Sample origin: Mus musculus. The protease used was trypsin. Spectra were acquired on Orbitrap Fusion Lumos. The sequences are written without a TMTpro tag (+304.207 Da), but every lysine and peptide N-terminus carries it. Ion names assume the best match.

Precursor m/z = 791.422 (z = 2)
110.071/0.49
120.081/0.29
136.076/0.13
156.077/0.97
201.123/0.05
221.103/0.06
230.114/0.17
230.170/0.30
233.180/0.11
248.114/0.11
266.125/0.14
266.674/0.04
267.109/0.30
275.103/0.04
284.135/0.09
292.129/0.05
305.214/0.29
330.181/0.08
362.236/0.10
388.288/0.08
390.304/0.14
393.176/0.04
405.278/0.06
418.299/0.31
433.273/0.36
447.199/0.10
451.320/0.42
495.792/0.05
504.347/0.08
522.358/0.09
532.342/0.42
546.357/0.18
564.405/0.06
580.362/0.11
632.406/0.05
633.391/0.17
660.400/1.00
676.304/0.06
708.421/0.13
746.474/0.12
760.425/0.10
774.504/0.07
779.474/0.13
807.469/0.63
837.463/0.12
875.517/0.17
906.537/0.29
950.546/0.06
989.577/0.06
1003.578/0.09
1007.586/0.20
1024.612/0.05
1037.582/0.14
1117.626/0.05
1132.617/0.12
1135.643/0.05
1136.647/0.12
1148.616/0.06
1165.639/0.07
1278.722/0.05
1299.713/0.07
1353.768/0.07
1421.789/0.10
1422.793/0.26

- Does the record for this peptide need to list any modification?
  No modifications to list.

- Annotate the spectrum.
  110.071 (imm H); 120.081 (imm F); 136.076 (imm Y); 156.077 (y1); 201.123 (int. VT); 230.114 (int. TQ); 266.125 (y2-H2O); 267.109 (y2-NH3); 284.135 (y2); 292.129 (int. QY); 305.214 (whole tag); 362.236 (b1); 393.176 (int. TQY); 405.278 (a2); 433.273 (b2); 447.199 (y3); 504.347 (a3); 532.342 (b3); 632.406 (a4); 660.400 (b4); 676.304 (y5); 779.474 (a5); 807.469 (b5); 906.537 (b6); 989.577 (b7-H2O); 1007.586 (b7); 1117.626 (b8-H2O); 1135.643 (b8)

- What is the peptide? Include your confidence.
  1. GAVQFVTQYQH | confident, 99%